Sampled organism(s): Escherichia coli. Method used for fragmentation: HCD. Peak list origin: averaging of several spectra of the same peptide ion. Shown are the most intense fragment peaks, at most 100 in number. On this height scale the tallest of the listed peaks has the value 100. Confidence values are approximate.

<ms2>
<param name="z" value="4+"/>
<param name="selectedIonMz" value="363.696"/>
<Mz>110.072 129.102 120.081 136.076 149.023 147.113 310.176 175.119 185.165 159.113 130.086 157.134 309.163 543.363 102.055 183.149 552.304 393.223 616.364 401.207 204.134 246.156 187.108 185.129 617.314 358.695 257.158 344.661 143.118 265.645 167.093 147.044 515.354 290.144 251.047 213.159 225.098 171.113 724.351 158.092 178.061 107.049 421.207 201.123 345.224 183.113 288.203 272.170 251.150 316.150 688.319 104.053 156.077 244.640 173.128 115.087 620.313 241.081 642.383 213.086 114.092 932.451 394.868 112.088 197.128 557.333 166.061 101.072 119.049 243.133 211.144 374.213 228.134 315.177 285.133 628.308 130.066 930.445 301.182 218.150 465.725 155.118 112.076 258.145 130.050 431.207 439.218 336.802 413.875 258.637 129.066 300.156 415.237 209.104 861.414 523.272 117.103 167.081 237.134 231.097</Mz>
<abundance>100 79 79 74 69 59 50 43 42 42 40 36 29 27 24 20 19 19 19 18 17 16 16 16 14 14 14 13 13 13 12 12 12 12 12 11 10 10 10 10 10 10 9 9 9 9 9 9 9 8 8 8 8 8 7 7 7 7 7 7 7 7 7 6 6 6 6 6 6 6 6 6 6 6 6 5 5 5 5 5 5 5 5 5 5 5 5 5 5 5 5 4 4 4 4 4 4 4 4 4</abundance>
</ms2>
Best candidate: VIGHLAHGN(deam)LEYK
Probability correct: 0.99
Chemical formula: C66H102N18O19; Monoisotopic mass: 1450.7569 Da; Bond coverage: 11 of 12; From protein: ATP synthase gamma chain (atpG, P0ABA6); Position in protein: 52-64; Protein's organism: Escherichia coli; Residues the ladder does not order: V1-I2
Fragment assignments:
  147.113 y1
  310.176 y2
  439.218 y3
  552.304 y4
  724.351 y6
  861.414 y7
  431.207 y7²⁺
  932.451 y8
  523.272 y9²⁺
  394.868 y10³⁺
  620.313 y11²⁺
  413.875 y11³⁺
  213.159 b2
  393.223 b8²⁺
  129.102 y1-H2O
  130.086 y1-NH3
  421.207 y3-H2O
  185.165 a2
  102.055 imm E
  110.072 imm H
  136.076 imm Y